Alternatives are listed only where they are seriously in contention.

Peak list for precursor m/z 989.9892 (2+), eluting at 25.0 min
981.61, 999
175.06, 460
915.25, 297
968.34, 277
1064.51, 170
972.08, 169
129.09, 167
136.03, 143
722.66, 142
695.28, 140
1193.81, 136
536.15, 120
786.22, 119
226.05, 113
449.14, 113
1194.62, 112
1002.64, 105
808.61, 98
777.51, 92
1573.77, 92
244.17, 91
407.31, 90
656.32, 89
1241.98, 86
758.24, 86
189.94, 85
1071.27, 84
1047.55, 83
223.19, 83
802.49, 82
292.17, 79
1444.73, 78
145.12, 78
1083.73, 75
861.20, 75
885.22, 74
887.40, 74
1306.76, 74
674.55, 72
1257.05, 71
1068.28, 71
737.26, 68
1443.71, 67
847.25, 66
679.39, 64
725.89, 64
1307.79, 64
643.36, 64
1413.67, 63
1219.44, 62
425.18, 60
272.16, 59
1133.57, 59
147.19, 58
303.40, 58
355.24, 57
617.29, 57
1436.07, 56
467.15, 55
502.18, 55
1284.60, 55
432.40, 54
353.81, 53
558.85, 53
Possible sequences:
- SYREHIEQQIQTYQR [99%]
PTMs: none | Share of listed intensity explained: 40% | Bonds covered: 8 of 14 | Neutral mass: 1977.964 Da
Peak identities:
ion	m/z
imm(Y)	136.03
y1	175.06
a2	223.19
b3	407.31
y3-17	449.14
b4	536.15
b5-17	656.32
y5	695.28
y11(2+)	722.66
a6	758.24
b6	786.22
y6	808.61
a7	887.40
b7	915.25
y8-17	1047.55
y8	1064.51
y9	1193.81
y9+i	1194.62
b10	1284.60
y10	1306.76
y10+i	1307.79
y11	1443.71

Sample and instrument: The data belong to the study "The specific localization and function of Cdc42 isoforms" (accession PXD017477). The sample is from Homo sapiens. Sample conditions: strain: HEK; material: cell lysate; extract: GFP-Trap immunoprecipitation, on-bead trypsin/LysC digest; time: 2 days after transfection. Proteins were proteolysed with trypsin. Spectra from Orbitrap Fusion, fragmentation method HCD. Fragment tolerance: 0.5 m/z.